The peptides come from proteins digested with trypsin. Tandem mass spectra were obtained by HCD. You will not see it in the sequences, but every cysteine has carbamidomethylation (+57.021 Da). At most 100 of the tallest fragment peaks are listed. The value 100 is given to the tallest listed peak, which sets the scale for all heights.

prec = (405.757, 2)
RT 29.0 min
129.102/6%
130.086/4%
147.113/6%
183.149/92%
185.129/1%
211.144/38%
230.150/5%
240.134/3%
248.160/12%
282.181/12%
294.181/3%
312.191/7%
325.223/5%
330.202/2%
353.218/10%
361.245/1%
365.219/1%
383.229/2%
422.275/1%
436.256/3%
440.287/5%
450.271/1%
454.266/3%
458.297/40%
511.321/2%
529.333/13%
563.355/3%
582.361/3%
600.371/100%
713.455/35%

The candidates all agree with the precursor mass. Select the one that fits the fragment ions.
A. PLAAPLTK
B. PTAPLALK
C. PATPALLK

Option A, PLAAPLTK. Matched b and y fragment ions: 12 for A, 2 for B and 2 for C.

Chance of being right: 0.99
Identified fragments: y6 600.371; a2 183.149; y4 458.297; b2 211.144; y7 713.455; y5 529.333; y2 248.160; b3 282.181; b4 353.218; int(PLT) 312.191; y1-H2O 129.102; y1 147.113; y4-H2O 440.287; a4 325.223; y2-H2O 230.150; y1-NH3 130.086; int(PLT-H2O) 294.181; int(AAP) 240.134; b6 563.355; y6-H2O 582.361; y5-H2O 511.321; int(APLT) 383.229; y3 361.245; b5 450.271; a5 422.275; int(LA) 185.129